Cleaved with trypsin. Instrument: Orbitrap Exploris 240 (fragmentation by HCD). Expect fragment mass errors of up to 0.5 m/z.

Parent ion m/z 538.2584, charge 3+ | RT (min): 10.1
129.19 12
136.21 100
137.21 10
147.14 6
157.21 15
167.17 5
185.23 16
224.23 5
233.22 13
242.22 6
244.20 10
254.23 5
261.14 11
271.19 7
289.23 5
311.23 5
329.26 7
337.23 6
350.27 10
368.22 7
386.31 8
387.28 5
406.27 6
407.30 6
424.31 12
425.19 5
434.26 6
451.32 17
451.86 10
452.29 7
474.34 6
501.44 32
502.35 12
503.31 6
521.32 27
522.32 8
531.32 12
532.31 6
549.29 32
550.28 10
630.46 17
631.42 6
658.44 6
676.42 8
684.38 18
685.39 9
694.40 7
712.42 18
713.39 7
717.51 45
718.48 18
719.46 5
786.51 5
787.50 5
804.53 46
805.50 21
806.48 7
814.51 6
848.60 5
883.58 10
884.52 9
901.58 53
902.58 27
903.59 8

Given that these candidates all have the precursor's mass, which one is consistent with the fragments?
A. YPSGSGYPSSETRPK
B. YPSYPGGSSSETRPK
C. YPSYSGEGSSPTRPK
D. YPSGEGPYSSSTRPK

A.

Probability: 0.99
Annotated peaks:
ion	m/z
y(1)	147.14
y(2)	244.20
y(4)	501.44
y(5)	630.46
y(6)	717.51
y(7)	804.53
y(8)	901.58
y(8)++	451.32
b(2)	261.14
b(6)	549.29
b(7)	712.42
y(1)-H2O	129.19
y(7)-H2O	786.51
y(8)-H2O	883.58
b(5)-H2O	474.34
b(6)-H2O	531.32
b(7)-H2O	694.40
b(13)-H2O++	676.42
a(2)	233.22
a(6)	521.32
imm Y	136.21
y(4) isotope	502.35
b(6)-H2O isotope	532.31
b(6) isotope	550.28
y(5) isotope	631.42
b(7) isotope	713.39
y(6) isotope	718.48
y(7) isotope	805.50
y(8) isotope	902.58